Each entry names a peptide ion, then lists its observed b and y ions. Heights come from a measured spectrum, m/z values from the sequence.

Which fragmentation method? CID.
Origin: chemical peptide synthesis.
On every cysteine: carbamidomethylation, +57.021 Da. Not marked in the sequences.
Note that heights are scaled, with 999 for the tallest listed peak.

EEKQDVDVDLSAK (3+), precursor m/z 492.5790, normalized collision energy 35
(218.150, 10) y2
(305.182, 80) y3
(316.684, 180) y6²⁺
(365.174, 110) b6²⁺
(374.198, 220) y7²⁺
(418.266, 140) y4
(422.688, 30) b7²⁺
(423.732, 40) y8²⁺
(472.222, 40) b8²⁺
(481.245, 60) y9²⁺
(529.735, 10) b9²⁺
(533.293, 629) y5
(586.278, 20) b10²⁺
(609.322, 40) y11²⁺
(630.273, 40) b5
(632.361, 330) y6
(729.341, 40) b6
(747.388, 999) y7
(844.368, 20) b7

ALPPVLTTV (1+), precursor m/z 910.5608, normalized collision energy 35
(478.302, 20) b5
(591.386, 100) b6
(629.387, 10) y6
(692.434, 110) b7
(726.440, 999) y7
(793.482, 140) b8

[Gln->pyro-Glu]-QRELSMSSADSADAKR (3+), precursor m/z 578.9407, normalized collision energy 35
(175.119, 10) y1
(187.629, 10) y3²⁺
(199.095, 20) b3²⁺
(245.143, 30) y4²⁺
(255.637, 10) b4²⁺
(268.140, 20) b2
(299.153, 30) b5²⁺
(303.214, 40) y2
(324.177, 120) y6²⁺
(374.251, 80) y3
(381.691, 60) y7²⁺
(397.183, 40) b3
(408.189, 80) b7²⁺
(417.209, 80) y8²⁺
(451.705, 50) b8²⁺
(460.725, 60) y9²⁺
(487.224, 80) b9²⁺
(489.278, 180) y4
(504.241, 999) y10²⁺
(510.267, 100) b4
(544.737, 90) b10²⁺
(560.315, 370) y5
(569.761, 300) y11²⁺
(588.253, 40) b11²⁺
(597.299, 80) b5
(613.278, 120) y12²⁺
(623.772, 50) b12²⁺
(647.347, 140) y6
(716.804, 80) b14²⁺
(728.340, 170) b6
(734.341, 30) y14²⁺
(762.374, 200) y7
(780.852, 20) b15²⁺
(812.391, 20) y15²⁺
(815.372, 120) b7
(833.411, 70) y8
(902.404, 70) b8
(920.443, 50) y9
(973.441, 50) b9
(1007.475, 160) y10
(1088.468, 80) b10
(1175.500, 10) b11

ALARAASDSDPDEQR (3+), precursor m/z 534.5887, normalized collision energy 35
(185.128, 20) b2
(303.178, 30) y2
(322.654, 859) y5²⁺
(378.704, 40) b8²⁺
(380.167, 60) y6²⁺
(422.220, 90) b9²⁺
(423.683, 50) y7²⁺
(432.220, 30) y3
(479.733, 999) b10²⁺
(481.197, 40) y8²⁺
(483.304, 10) b5
(524.713, 90) y9²⁺
(528.259, 200) b11²⁺
(547.247, 70) y4
(554.341, 80) b6
(641.373, 40) b7
(644.300, 629) y5
(650.294, 30) b13²⁺
(709.319, 160) y13²⁺
(714.323, 30) b14²⁺
(756.400, 50) b8
(759.327, 60) y6
(843.432, 40) b9
(846.359, 20) y7
(958.459, 280) b10

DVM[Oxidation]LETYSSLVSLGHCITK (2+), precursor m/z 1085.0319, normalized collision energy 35
(362.138, 79) b3
(475.222, 79) b4
(521.275, 131) y4
(604.265, 79) b5
(658.334, 105) y5
(705.312, 79) b6
(715.356, 500) y6
(732.879, 26) y13²⁺
(783.403, 53) y14²⁺
(824.898, 26) b15²⁺
(828.440, 237) y7
(847.925, 79) y15²⁺
(868.376, 105) b7
(904.913, 79) b16²⁺
(915.472, 999) y8
(955.408, 131) b8
(961.455, 53) b17²⁺
(977.984, 158) y17²⁺
(1011.979, 53) b18²⁺
(1014.540, 421) y9
(1027.518, 237) y18²⁺
(1042.440, 53) b9
(1127.624, 131) y10
(1155.524, 79) b10
(1214.656, 315) y11
(1254.592, 158) b11
(1301.688, 500) y12
(1454.708, 26) b13
(1464.752, 289) y13
(1565.799, 368) y14
(1648.789, 79) b15
(1694.842, 105) y15
(1807.926, 53) y16
(1808.819, 79) b16
(1921.903, 53) b17

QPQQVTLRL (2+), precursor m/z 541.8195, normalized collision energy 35
(288.203, 348) y2
(354.177, 61) b3
(401.287, 212) y3
(429.264, 136) y7²⁺
(476.272, 318) b8²⁺
(477.790, 45) y8²⁺
(502.335, 999) y4
(581.304, 30) b5
(601.403, 227) y5
(729.462, 106) y6
(857.520, 45) y7

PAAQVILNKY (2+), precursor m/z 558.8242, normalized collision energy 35
(169.097, 120) b2
(182.081, 80) y1
(240.134, 180) b3
(310.176, 230) y2
(325.697, 20) y5²⁺
(368.193, 420) b4
(424.219, 340) y3
(439.261, 110) y7²⁺
(467.261, 769) b5
(468.287, 240) b9²⁺
(474.779, 10) y8²⁺
(537.303, 559) y4
(580.345, 999) b6
(650.387, 579) y5
(693.429, 450) b7
(749.456, 350) y6
(807.472, 310) b8
(877.514, 160) y7
(935.567, 190) b9
(948.551, 450) y8
(1019.588, 110) y9

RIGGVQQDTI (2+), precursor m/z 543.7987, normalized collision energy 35
(233.150, 150) y2
(242.156, 20) b5²⁺
(270.192, 60) b2
(327.214, 40) b3
(348.177, 50) y3
(370.214, 20) b7²⁺
(384.235, 40) b4
(427.728, 60) b8²⁺
(476.235, 110) y4
(478.251, 999) b9²⁺
(483.304, 210) b5
(604.294, 110) y5
(611.362, 180) b6
(739.421, 180) b7
(760.384, 20) y7
(817.405, 50) y8
(854.448, 260) b8
(955.496, 100) b9

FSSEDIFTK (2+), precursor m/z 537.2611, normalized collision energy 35
(235.108, 310) b2
(248.160, 50) y2
(395.229, 130) y3
(420.211, 60) y7²⁺
(451.182, 30) b4
(508.313, 100) y4
(566.209, 40) b5
(623.340, 160) y5
(679.293, 30) b6
(752.383, 100) y6
(826.362, 20) b7
(839.415, 999) y7
(926.447, 170) y8
(927.409, 80) b8